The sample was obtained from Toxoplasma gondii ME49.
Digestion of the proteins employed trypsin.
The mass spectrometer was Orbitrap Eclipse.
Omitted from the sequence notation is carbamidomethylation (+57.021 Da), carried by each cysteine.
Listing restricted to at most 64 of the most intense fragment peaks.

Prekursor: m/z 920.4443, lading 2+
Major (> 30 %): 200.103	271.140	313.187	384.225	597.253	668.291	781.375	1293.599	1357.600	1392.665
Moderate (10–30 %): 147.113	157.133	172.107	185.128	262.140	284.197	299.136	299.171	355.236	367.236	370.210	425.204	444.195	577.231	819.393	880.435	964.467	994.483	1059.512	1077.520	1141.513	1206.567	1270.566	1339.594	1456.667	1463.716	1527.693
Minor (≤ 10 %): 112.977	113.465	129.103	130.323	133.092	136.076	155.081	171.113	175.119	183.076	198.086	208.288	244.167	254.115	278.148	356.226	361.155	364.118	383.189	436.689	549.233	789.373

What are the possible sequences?
IAQAVSEM[+15.9949]NVLAGDYDK
Estimated probability: 99%
Also possible: nothing close

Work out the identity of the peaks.
y1-H2O (129.103), imm Y (136.076), y1 (147.113), a2 (157.133), int AV (171.113), int AQ-CO (172.107), b2 (185.128), int AQ (200.103), y2 (262.140), int AQA (271.140), int VLA (284.197), int QAV (299.171), b3 (313.187), int M[+15.9949]NV (361.155), int SEM[+15.9949] (364.118), int AQAV (370.210), b4 (384.225), y3 (425.204), y5 (597.253), y6 (668.291), y7 (781.375), y8 (880.435), y9 (994.483), b10 (1059.512), y10-CH4SO (1077.520), y10 (1141.513), y11-CH4SO (1206.567), y11 (1270.566), y12-CH4SO (1293.599), y12-H2O (1339.594), y12 (1357.600), y13-CH4SO (1392.665), y13 (1456.667), y14 (1527.693)

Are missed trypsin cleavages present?
Zero missed sites.

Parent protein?
Inner membrane complex protein IMC2A (IMC2A, S8G6H2), residues 872 to 888.

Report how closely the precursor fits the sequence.
The m/z calculates to 920.4433, so the error is +1.1 ppm.

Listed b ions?
b2, b3, b4 and b10.